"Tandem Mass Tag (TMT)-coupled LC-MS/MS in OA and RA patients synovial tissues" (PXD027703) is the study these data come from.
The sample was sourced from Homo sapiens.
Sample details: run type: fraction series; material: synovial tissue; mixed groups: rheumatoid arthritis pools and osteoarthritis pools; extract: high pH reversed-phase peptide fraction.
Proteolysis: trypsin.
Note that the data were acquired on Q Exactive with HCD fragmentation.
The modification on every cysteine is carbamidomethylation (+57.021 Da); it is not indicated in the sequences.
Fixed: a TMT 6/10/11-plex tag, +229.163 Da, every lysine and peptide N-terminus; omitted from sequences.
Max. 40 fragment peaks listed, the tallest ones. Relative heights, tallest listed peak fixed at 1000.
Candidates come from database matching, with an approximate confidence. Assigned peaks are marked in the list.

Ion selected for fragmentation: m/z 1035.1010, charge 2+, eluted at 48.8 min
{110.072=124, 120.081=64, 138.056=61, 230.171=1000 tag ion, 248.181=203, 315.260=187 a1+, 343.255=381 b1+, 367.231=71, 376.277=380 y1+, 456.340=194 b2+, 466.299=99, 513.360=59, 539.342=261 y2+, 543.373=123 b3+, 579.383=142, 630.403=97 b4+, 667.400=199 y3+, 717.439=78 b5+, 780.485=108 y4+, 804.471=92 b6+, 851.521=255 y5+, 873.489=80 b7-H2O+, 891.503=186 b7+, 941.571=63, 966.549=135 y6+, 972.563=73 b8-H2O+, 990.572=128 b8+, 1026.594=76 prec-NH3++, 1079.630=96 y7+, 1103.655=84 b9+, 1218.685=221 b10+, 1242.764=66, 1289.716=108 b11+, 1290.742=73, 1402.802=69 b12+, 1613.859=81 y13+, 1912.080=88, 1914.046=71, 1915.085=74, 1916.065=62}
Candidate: LLSSSSSVIDALQYK [near certain, 99%]
Chemical formula: C87[13C]8H159N19[15N]2O29; Precursor error: +2.6 ppm; Backbone bonds with an ion: 14 of 14; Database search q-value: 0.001; Source protein: Apolipoprotein B-100 (APOB, P04114); Protein positions: 3366-3380; Protein's organism: Homo sapiens; Observed mass: 2068.187 Da; Termini: one end was not made by the enzyme; Order not fixed by the main ion series: none